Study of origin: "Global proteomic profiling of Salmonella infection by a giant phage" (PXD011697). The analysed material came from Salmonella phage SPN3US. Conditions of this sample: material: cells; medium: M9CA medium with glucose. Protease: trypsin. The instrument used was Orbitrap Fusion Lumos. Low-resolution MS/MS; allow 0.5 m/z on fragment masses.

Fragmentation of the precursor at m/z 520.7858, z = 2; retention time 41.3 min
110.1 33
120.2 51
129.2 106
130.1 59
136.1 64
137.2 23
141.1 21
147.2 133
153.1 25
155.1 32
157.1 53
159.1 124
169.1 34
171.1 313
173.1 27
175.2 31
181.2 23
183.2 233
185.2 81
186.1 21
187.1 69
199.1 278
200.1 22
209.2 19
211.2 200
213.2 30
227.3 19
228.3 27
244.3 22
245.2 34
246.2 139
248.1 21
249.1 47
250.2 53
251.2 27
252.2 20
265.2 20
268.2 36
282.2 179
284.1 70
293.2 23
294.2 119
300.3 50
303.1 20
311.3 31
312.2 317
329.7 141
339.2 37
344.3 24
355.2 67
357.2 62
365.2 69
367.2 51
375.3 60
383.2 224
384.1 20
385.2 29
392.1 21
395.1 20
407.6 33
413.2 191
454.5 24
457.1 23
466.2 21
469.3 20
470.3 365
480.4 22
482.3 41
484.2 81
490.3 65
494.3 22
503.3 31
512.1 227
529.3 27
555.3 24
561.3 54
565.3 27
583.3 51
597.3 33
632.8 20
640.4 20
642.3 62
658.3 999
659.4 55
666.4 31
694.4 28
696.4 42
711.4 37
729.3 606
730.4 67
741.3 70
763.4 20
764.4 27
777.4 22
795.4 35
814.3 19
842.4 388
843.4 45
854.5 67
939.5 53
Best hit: TPLAPADEVK
Estimated confidence: 0.99
Mods: none | Formula: C46H77N11O16 | Calculated monoisotopic mass: 1039.5550 Da | Precursor error: +2.0 ppm | Cleavages seen: 9 of 9
Ion assignments:
129.2: y1-H2O
147.2: y1
171.1: a2
181.2: b2-H2O
199.1: b2
246.2: y2
284.1: a3
294.2: b3-H2O
312.2: b3
329.7: y6^2
355.2: a4
357.2: y3-H2O
375.3: y3
383.2: b4
384.1: b4 iso1
470.3: y9^2
490.3: y4
512.1: p-H2O^2
561.3: y5
640.4: y6-H2O
658.3: y6
659.4: y6 iso1
666.4: b7
711.4: y7-H2O
729.3: y7
730.4: y7 iso1
777.4: b8-H2O
795.4: b8
842.4: y8
843.4: y8 iso1
939.5: y9